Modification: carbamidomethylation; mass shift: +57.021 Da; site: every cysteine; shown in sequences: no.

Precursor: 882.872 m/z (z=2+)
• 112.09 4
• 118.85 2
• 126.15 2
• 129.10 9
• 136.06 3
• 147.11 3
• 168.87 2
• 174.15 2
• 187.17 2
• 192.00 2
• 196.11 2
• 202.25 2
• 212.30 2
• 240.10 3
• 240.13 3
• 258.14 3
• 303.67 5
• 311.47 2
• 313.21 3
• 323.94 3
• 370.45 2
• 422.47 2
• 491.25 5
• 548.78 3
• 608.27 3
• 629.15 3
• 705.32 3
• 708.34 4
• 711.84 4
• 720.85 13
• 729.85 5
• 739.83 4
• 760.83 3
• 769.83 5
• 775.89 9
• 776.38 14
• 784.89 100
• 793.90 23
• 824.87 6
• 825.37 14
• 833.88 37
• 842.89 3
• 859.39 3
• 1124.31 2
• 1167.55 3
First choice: unknown
Measured neutral mass: 1763.729 Da

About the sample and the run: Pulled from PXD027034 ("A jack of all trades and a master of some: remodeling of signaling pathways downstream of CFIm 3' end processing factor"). The biological source of the sample is Homo sapiens. The sample: material: cultured cells (cell line). Measured on Q Exactive HF.